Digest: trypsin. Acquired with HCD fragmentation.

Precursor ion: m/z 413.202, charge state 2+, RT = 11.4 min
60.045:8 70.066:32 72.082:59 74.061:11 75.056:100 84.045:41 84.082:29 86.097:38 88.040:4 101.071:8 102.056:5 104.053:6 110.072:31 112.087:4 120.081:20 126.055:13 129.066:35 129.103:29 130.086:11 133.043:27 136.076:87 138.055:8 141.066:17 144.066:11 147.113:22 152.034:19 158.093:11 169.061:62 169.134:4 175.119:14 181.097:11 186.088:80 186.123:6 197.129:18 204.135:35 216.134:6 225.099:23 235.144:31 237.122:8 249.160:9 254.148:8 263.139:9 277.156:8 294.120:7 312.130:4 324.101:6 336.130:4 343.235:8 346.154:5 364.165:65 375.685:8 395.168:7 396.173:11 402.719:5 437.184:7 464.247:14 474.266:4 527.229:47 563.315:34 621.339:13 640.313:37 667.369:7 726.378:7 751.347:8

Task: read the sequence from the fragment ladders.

The precursor is at m/z 413.202, its charge is 2+, and its neutral mass is 824.389 Da.

y series, read from the C-terminus, beginning at water plus a proton (19.018):
y1 147.113: +128.095 = K
y2 204.135: +57.022 = G
y3 364.165: +160.030 = C(+57.02)
y4 527.229: +163.064 = Y
y5 640.313: +113.084 = L/I
MH+ exceeds the last y ion by 185.08, corresponding to a mass that would fit A + N, or G + Q

These singly charged ions give only part of the sequence: {185.08}LYC(+57.02)GK. Each L may be isoleucine.

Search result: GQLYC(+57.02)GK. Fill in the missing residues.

- GQ: calculated 185.080, observed 185.08
Peptide mass: 824.385 Da (calculated).

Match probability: 99%
Ions assigned: 84.05 Imm-Q-NH3; 84.08 Imm-K-NH3; 86.10 Imm-L/I; 101.07 Imm-Q; 129.10 y1-H2O; 130.09 y1-NH3; 133.04 Imm-C(cam); 136.08 Imm-Y; 147.11 y1; 158.09 a2; 169.06 b2-NH3; 186.09 b2; 186.12 y2-H2O; 204.14 y2; 346.15 y3-H2O; 364.17 y3; 437.18 internal LYC(+57.02); 527.23 y4; 640.31 y5; 751.35 y6-NH3